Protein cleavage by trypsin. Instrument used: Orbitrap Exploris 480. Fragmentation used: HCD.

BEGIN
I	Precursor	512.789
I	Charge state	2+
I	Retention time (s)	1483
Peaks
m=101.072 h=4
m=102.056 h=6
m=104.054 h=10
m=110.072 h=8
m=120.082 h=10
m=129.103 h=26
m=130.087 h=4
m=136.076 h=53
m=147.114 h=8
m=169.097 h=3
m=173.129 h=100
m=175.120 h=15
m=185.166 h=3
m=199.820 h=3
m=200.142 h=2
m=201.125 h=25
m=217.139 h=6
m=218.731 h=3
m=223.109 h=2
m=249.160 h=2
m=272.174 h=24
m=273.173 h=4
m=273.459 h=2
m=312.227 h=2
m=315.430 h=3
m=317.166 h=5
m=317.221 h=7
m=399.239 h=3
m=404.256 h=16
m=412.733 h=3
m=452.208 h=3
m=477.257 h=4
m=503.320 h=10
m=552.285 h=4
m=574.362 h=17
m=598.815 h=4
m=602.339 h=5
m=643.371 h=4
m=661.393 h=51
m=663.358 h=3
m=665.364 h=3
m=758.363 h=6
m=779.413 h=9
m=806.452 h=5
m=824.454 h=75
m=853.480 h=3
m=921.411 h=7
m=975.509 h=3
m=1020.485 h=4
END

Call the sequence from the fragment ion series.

The precursor sits at m/z 512.789 with charge 2+, so the neutral mass is 1023.563 Da.

For the y series, read from the C-terminus and start from water plus a proton (19.018):
y1 147.114: +128.096 = K
y3 317.221: +170.107 = a gap that could be A + V, or G + L/I
y4 404.256: +87.035 = S
y5 503.320: +99.064 = V
y6 574.362: +71.042 = A
y7 661.393: +87.031 = S
y8 824.454: +163.061 = Y
What remains between the final y ion and the whole peptide (MH+)? 200.12 = a gap that could be L/I + S, or T + V

Sequence with mass gaps: <gap 200.12>YSAVS<gap 170.107>K.

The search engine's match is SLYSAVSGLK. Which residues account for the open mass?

Gap 200.12 -> SL (200.116)
Gap 170.107 -> GL (170.106)
Total: 1023.560 Da calculated, 1023.563 Da from the precursor.

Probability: 0.99
Matched peaks:
mz,ion
129.103,y1-H2O
130.087,y1-NH3
136.076,imm. Y
147.114,y1
173.129,a2
201.125,b2
317.221,y3
404.256,y4
412.733,y8++
503.320,y5
574.362,y6
661.393,y7
806.452,y8-H2O
824.454,y8